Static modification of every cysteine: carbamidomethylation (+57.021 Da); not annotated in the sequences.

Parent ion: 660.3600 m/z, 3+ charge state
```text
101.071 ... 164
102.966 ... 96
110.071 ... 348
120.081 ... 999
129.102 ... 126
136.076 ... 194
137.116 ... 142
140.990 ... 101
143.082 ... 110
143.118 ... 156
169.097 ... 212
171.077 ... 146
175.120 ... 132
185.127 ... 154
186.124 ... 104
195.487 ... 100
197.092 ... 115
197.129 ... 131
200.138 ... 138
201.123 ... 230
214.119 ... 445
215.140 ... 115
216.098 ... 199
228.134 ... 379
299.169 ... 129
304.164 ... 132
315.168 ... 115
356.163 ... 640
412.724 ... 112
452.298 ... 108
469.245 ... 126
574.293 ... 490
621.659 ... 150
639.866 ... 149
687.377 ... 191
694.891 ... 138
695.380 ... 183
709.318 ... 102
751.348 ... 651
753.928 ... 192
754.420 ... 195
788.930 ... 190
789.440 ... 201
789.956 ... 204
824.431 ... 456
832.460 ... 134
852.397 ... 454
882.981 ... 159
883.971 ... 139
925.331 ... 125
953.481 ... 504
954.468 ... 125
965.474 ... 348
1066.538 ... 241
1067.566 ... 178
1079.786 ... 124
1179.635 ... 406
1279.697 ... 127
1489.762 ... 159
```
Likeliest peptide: VNTSAVQ(deam)VLIEHIGNLDR
Chance of being right: 50%
Other contenders: VNTSAVQVLIEHIGNLDR via the M+1 peak 50%
Source protein: Clathrin heavy chain 1 (CLTC, Q00610)
Fragment assignments under the best match: 110.071 is H immonium | 175.120 is y1 | 186.124 is a2 | 197.092 is b2-NH3 | 214.119 is b2 | 315.168 is b3 | 412.724 is y7++ | 574.293 is y5 | 639.866 is y11++ | 687.377 is y6 | 695.380 is y12-H2O++ | 753.928 is y13++ | 788.930 is b15++ | 789.440 is y14++ | 824.431 is y7 | 953.481 is y8 | 1179.635 is y10

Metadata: Sample: Homo sapiens. Conditions of this sample: material: formalin-fixed paraffin-embedded tumor tissue; clinical group: diffuse large B-cell lymphoma; mixed: patient tumor and super-SILAC cell line standard; extract: tryptic peptides, strong anion exchange fractionation. Ions fragmented via HCD.